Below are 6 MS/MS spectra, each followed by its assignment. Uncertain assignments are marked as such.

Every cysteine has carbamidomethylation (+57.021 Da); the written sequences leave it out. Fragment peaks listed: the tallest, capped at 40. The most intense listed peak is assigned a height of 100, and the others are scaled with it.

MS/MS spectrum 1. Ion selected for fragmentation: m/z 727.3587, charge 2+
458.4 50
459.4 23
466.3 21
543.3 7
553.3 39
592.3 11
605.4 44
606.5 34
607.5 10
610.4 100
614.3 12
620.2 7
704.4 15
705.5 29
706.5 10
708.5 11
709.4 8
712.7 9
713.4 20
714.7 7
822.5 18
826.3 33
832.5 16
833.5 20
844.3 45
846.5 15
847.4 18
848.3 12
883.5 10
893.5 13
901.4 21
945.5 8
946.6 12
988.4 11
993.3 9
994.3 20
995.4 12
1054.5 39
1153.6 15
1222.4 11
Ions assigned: no assignments
Peptide matches: no reliable match

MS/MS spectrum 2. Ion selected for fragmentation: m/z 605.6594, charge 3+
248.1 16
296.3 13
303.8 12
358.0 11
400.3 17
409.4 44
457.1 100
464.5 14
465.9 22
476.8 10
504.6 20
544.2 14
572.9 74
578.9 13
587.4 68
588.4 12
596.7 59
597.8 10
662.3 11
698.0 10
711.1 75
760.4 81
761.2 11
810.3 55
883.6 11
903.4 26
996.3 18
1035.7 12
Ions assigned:
y(7)^2	457.1
y(9)^2 +ED	578.9
y(11)^2 +TY	711.1
y(12)^2 +V	760.4
y(13)^2 +V	810.3
y(14)^3 +P	572.9
b(3) +VPV	296.3
b(8)	903.4
y(6)^2 or y(3)-NH3	400.3
Peptide matches:
* VPVVTYEDLRPEIER [95%]
Precursor mass error: -0.6 ppm
Bond coverage: 6 of 14
Residues whose order the peaks leave open: T5-Y6, E7-D8, L9-R15

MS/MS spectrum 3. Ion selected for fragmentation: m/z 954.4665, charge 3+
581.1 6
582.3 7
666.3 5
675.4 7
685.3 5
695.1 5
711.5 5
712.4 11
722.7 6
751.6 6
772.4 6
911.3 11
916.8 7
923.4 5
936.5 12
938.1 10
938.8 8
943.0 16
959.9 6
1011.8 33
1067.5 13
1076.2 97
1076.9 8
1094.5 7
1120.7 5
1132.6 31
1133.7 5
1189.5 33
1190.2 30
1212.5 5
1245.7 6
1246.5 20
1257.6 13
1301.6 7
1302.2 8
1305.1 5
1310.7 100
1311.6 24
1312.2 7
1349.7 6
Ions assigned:
y(11)	1212.5
y(12)^2 +H	675.4
y(16)^2	938.1
y(17)^2 +F	1011.8
y(18)^2 +E	1076.2
y(19)^2 +I	1132.6
y(20)^2 +N	1189.5
y(21)^2 +L	1246.5
y(22)^2 +E	1310.7
b(6)	711.5
b(15)^2	923.4
y(6)-H2O	685.3
y(22)-H2O^2	1301.6
b(19)-H2O^2	1120.7
y(18)-NH3^2 or y(18)-H2O^2	1067.5
Peptide matches:
* LQELNIEFSCYDHPVVLTVEEQAK [90%]
Precursor mass error: -6.2 ppm
Bond coverage: 10 of 23
Residues whose order the peaks leave open: L1-Q2, S9-D12, P14-V15, V16-K24

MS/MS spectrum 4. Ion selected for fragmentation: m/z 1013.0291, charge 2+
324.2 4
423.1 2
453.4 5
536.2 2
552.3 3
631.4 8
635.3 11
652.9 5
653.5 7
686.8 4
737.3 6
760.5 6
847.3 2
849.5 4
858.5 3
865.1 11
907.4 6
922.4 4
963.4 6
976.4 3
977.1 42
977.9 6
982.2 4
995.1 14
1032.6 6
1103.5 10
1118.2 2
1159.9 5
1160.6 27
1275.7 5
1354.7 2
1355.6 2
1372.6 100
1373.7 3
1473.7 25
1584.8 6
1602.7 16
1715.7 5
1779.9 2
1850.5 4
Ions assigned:
y(6)	631.4
y(7) +E	760.5
y(8) +F	907.4
y(10) +PV	1103.5
y(11) +G	1160.6
y(12) +D	1275.7
y(13) +P	1372.6
y(13)^2	686.8
y(14) +T	1473.7
y(14)^2	737.3
y(15) +E	1602.7
y(16) +L	1715.7
y(16)^2	858.5
y(18)^2 +PI	963.4
b(4)	423.1
b(5) +E	552.3
b(6) +T	653.5
b(8) +PD	865.1
b(9) +G	922.4
b(17)	1779.9
y(13)-H2O	1354.7
y(15)-H2O	1584.8
y(16)-H2O^2	849.5
b(6)-H2O	635.3
b(8)-H2O	847.3
y(13) M+1	1373.7
Peptide matches:
* VPILETPDGPVFESNAIAR [90%]
* IPVLETPDGPVFESNAIAR [10%]
More than one peptide fits the precursor and some of the fragments.
Precursor mass error: -7.0 ppm
Bond coverage: 12 of 18
Residues whose order the peaks leave open: P2-I3, P10-V11, S14-I17, A18-R19

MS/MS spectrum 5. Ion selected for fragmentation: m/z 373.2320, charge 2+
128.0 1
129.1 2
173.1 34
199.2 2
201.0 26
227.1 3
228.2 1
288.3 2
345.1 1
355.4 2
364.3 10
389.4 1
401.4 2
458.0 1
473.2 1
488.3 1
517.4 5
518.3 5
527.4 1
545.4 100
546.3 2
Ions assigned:
y(2) +LR	288.3
y(5) +GSL	545.4
b(2) +TV	201.0
a(2)	173.1
precursor-H2O^2	364.3
y(5) M+1	546.3
Peptide matches:
* TVGSLLR [85%]
Precursor mass error: +0.1 ppm
Bond coverage: 2 of 6
Residues whose order the peaks leave open: T1-V2, G3-L5, L6-R7

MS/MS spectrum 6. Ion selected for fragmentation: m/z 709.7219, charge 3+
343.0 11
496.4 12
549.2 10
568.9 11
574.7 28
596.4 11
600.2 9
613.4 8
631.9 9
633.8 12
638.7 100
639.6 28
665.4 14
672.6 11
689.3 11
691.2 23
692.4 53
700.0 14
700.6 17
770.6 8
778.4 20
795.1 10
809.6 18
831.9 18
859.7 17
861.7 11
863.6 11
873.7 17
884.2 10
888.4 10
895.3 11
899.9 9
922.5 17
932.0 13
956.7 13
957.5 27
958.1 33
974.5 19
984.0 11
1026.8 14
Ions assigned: no assignments
Peptide matches: not identified

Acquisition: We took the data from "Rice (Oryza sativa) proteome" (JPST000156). The sample is from Oryza sativa. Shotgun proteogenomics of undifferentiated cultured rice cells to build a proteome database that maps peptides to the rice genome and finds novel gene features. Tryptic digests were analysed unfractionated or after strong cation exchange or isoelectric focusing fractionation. Proteolysis was carried out with trypsin. Spectra were acquired on LTQ Orbitrap. Low-resolution MS/MS; allow 0.5 m/z on fragment masses.